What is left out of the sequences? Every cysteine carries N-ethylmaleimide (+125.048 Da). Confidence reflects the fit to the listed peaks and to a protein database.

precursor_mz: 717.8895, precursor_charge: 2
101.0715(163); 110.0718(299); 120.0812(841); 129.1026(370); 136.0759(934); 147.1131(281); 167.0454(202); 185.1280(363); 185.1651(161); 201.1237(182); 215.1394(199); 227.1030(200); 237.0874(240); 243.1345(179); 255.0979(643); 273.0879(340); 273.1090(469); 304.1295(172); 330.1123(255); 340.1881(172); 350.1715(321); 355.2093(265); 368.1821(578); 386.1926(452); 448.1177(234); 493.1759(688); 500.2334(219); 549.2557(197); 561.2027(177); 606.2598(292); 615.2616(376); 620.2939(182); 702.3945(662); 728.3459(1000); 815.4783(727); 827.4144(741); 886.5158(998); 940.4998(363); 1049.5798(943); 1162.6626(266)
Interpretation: [+42.0106]-ETLYAISFLHAK, probability 0.85
PTMs: acetylation on the N-terminus
Chemical formula: C68H103N15O19
Calculated mass: 1433.7555 Da
Mass error: +6.3 ppm
Cleavages seen: 7 of 11
Measured neutral mass: 1433.764 Da
Assigned peaks: 110.07 is imm(H) | 120.08 is imm(F) | 129.10 is y1-H2O | 136.08 is imm(Y) | 147.11 is y1 | 185.13 is int AI | 201.12 is y2-NH3 | 215.14 is int TL | 255.10 is b2-H2O | 273.11 is b2 | 355.21 is y3 | 368.18 is b3-H2O | 386.19 is b3 | 549.26 is b4 | 620.29 is b5 | 702.39 is y6 | 815.48 is y7 | 886.52 is y8 | 1049.58 is y9 | 1162.66 is y10

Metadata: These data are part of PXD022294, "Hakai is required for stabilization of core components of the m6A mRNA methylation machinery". The sample was obtained from Drosophila melanogaster. Experimental condition: strain: S2R+; material: cells; silac mix: Hakai knockdown (heavy) vs lacZ control knockdown (light), forward. Proteins were cut into peptides with trypsin. Spectra were recorded on Q Exactive Plus using HCD fragmentation.